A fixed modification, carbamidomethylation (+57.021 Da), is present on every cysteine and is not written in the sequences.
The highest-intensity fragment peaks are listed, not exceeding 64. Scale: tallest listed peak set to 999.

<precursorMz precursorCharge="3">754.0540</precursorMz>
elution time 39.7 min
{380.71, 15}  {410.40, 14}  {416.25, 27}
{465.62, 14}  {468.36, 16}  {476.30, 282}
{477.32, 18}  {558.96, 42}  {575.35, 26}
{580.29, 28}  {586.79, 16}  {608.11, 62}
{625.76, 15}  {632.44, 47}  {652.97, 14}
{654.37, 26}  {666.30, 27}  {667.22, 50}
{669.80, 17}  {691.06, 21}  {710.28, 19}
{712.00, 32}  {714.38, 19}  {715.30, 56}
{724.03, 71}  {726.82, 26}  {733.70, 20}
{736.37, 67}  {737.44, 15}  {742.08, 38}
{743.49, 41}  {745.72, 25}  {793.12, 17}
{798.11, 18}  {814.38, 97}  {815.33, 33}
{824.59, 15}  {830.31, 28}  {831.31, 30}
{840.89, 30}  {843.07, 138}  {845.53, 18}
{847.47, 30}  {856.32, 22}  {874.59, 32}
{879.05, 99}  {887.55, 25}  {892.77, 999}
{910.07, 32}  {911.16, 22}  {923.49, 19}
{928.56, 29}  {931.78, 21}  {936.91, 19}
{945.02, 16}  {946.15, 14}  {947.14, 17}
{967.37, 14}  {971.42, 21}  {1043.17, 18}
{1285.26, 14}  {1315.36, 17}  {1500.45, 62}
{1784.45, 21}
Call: LAEVSSNIIDQCVAQGVPFGR - fairly high, 90%
Calculated monoisotopic mass: 2259.1318 Da; Precursor mass error: +3.7 ppm; Matched intensity: 57%; Bond coverage: 6 of 20; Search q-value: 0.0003; Protein match: succinate dehydrogenase (Amuc_0985, B2UQS9); Protein's organism: Akkermansia muciniphila
Peak labels:
416.25,y(8) 2+
476.30,y(4)
477.32,y(4) isotope
575.35,y(5)
632.44,y(6)
667.22,y(12) 2+
724.03,y(13) 2+
814.38,b(8)
815.33,b(8) isotope
831.31,y(8)
843.07,b(16) 2+
892.77,b(17) 2+

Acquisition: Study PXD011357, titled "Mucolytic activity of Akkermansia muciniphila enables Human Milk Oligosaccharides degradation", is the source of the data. The biological material was derived from Akkermansia muciniphila ATCC BAA-835. Experimental condition: strain: Muc T (ATCC BAA-835); material: cells; genotype: wild type; medium: basal medium with 0.5% purified mucin; time: 15 h. Protein cleavage by trypsin. The measurements used LTQ Orbitrap as the mass spectrometer and CID for fragmentation. Fragment m/z values are accurate only to about 0.5.